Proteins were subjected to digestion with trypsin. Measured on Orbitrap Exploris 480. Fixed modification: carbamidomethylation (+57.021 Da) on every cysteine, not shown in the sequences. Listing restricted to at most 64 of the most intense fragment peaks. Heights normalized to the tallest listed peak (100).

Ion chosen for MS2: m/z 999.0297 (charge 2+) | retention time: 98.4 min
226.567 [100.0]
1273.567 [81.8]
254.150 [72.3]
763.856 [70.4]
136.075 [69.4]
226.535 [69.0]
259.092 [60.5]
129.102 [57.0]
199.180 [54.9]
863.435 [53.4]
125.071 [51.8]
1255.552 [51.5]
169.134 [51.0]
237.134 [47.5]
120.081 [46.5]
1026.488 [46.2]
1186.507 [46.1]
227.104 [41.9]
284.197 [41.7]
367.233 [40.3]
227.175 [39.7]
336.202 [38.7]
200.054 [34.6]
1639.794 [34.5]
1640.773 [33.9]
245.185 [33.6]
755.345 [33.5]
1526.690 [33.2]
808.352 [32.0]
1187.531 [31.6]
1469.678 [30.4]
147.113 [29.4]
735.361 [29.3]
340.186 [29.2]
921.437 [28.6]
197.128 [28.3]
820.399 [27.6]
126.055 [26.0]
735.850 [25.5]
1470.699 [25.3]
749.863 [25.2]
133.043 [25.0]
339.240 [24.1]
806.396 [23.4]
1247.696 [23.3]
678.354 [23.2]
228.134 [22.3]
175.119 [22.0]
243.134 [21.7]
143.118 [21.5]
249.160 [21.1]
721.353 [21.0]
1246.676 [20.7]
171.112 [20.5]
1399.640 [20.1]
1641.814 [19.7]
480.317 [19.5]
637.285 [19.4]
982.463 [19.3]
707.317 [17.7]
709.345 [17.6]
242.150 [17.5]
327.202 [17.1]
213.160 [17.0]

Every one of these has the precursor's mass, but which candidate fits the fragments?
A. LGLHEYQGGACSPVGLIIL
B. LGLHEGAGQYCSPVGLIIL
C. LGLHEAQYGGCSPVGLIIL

LGLHEGAGQYCSPVGLIIL, candidate B.

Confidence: very strong, 99%
Matched peaks: C(cam) immonium (133.043), Y immonium (136.075), a(2) (143.118), b(2) (171.112), y(2)-H2O (227.175), y(2) (245.185), internal PVG (254.150), b(3) (284.197), internal PVGL (367.233), internal PVGLI (480.317), b(12)++ (637.285), b(7) (678.354), b(15)-NH3++ (755.345), b(15)++ (763.856), b(16)++ (820.399), b(9) (863.435), b(10) (1026.488), b(12)-H2O (1255.552), b(12) (1273.567), b(14) (1469.678), b(15) (1526.690), b(16) (1639.794)